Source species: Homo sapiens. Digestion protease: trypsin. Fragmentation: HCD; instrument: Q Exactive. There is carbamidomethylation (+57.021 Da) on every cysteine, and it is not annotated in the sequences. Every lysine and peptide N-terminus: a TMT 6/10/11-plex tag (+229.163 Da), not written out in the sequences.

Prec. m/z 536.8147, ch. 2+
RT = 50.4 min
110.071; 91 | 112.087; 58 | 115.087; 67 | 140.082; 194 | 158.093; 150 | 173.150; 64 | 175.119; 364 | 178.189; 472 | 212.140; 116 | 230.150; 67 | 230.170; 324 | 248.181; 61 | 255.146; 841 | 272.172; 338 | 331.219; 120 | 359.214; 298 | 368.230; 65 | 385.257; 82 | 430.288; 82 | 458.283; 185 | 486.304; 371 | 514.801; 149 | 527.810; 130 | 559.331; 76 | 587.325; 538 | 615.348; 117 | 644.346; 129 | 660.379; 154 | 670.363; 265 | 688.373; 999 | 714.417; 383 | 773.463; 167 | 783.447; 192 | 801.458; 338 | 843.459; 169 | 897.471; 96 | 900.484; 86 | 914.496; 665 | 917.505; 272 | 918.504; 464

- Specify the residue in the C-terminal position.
  It is arginine (R).

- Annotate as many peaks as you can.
  175.119,y1 +R
272.172,y2 +P
385.257,y3 +L
486.304,y4 +T
615.348,y5 +E
714.417,y6 +V
359.214,b1 +E
458.283,b2 +V
587.325,b3 +E
688.373,b4 +T
801.458,b5 +L
158.093,y1-NH3
255.146,y2-NH3
368.230,y3-NH3
670.363,b4-H2O
783.447,b5-H2O
331.219,a1
430.288,a2
559.331,a3
660.379,a4
773.463,a5
527.810,precursor-H2O 2+
112.087,Imm-R-NH3
230.170,tag ion

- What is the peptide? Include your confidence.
  1) EVETLPR - 99%

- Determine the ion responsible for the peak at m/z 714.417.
  That's y6 at m/z 714.417, in other words the last 6 residues (VETLPR), charge 1+.

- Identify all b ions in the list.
  b1, b2, b3, b4 and b5.

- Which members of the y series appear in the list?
  y1, y2, y3, y4, y5 and y6.

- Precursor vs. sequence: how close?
  The theoretical value, m/z 536.8136, yields a relative error of +2.0 ppm.